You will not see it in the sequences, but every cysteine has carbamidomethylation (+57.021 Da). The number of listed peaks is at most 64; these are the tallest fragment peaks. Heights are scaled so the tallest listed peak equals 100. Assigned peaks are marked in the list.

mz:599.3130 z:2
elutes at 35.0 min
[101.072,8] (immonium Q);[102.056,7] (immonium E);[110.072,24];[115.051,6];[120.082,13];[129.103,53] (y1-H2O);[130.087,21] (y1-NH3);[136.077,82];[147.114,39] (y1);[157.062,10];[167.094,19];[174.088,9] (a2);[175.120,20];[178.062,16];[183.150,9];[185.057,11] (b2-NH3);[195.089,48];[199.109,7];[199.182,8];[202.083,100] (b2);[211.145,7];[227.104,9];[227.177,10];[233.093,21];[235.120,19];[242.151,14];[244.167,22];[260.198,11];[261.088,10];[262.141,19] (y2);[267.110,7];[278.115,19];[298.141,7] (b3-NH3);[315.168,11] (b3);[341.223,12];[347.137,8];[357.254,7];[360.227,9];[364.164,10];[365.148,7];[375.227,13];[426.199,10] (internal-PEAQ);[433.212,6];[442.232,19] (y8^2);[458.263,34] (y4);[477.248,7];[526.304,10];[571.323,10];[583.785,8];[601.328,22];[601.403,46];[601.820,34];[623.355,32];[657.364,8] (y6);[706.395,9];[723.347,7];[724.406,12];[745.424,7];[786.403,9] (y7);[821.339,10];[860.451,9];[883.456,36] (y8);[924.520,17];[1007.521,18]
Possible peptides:
#1 SNLPEAQPVDK (prob. 0.99)
Molecular formula: C51H84N14O19
Theoretical neutral mass: 1196.6037 Da
Error: +6.4 ppm
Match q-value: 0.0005
Source protein: Mannosyl-oligosaccharide 1,2-alpha-mannosidase (MNS1, Q8J0Q0)
Residues: 540-550
Taxon: Candida albicans
Observed mass: 1196.611 Da

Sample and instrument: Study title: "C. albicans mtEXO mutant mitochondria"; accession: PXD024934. Taxonomy: Candida albicans. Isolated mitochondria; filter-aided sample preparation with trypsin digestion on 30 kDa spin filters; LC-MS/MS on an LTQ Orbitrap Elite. Recorded for this sample: material: isolated mitochondria; extract: FASP trypsin digest. Protein digestion was performed with trypsin. How were the spectra acquired? On LTQ Orbitrap Elite, using HCD.